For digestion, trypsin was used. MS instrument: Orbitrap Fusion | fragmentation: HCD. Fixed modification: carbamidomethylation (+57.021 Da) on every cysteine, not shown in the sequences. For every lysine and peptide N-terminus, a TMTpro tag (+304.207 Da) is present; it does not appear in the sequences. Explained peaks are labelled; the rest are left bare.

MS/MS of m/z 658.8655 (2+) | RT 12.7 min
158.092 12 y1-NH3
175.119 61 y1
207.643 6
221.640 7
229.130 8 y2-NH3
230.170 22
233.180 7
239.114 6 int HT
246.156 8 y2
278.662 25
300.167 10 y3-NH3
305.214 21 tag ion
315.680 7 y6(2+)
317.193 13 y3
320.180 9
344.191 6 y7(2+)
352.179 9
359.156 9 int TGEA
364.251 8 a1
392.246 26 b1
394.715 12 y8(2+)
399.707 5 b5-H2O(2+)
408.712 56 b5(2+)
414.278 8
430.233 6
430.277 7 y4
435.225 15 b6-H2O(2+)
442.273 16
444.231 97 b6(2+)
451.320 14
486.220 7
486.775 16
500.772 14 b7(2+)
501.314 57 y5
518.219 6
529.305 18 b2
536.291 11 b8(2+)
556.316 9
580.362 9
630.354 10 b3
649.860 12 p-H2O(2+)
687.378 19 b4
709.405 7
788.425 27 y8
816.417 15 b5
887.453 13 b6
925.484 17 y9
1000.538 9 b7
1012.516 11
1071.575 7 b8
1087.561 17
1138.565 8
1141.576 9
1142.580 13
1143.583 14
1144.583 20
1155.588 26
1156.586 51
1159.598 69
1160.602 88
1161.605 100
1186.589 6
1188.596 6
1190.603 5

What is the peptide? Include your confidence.
SHTGEAIAAR
Probability: 0.99

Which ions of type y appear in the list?
y1, y2, y3, y4, y5, y6, y7, y8 and y9.